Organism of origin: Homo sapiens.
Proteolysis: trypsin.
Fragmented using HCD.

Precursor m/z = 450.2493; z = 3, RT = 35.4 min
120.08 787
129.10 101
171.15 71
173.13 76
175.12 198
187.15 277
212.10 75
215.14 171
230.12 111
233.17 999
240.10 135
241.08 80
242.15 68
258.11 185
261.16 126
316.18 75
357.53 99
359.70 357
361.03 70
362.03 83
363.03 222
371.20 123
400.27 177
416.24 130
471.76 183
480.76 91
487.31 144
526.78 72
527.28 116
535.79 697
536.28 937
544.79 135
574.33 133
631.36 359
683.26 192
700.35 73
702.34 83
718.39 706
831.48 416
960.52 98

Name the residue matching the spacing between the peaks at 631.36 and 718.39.
The two peaks differ by 87.03; this matches serine (S), residue mass 87.03.

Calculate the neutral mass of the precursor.
1347.726 Da, where the mass equals 3 times (m/z − 1.00728).

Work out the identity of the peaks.
y1 (175.12), y3 (400.27), y4 (487.31), y5 (574.33), y6²⁺ (316.18), y7²⁺ (359.70), y8 (831.48), y8²⁺ (416.24), y9 (960.52), y9²⁺ (480.76), y10²⁺ (544.79), b2 (261.16), b5 (631.36), b6 (718.39), y9-H2O²⁺ (471.76), y10-H2O²⁺ (535.79), y10-NH3²⁺ (536.28), a2 (233.17), internal-QE-CO (230.12), internal-QE-H2O (240.10), internal-IQ (242.15), internal-QE (258.11), internal-IQE (371.20), imm(F) (120.08)

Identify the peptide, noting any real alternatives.
FIQELSGSSPKR - very strong

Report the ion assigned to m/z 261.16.
At m/z 261.16: b2, corresponding to the first 2 residues (FI), charge 1+.